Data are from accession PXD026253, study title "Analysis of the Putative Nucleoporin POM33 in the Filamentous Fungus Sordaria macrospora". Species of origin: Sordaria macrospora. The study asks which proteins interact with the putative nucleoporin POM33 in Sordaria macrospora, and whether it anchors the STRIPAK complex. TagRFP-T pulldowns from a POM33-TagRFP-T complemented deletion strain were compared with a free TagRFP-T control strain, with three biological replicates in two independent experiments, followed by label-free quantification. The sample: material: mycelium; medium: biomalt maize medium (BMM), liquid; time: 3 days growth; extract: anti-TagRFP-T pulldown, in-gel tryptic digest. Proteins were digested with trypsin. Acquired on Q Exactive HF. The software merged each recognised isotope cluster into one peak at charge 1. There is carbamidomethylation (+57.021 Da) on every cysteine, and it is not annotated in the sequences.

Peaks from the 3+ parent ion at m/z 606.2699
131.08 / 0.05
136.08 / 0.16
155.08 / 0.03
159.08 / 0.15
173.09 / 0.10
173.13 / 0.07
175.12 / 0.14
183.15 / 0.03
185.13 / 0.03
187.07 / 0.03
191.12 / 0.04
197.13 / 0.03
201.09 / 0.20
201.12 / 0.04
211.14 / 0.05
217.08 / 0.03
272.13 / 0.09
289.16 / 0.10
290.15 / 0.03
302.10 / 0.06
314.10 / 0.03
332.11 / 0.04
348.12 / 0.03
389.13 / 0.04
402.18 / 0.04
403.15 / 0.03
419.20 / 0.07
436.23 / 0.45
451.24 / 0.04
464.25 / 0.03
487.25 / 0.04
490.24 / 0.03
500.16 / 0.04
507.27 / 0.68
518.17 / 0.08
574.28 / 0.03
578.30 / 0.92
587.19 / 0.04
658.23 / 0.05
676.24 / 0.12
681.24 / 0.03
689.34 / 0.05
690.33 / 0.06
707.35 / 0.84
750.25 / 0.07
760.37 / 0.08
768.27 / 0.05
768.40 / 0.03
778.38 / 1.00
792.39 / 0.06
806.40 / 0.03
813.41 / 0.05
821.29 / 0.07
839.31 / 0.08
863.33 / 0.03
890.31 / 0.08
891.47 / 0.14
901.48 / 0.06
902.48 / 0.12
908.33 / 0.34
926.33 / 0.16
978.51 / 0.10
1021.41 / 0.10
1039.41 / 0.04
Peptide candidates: not identified
Measured neutral mass: 1815.788 Da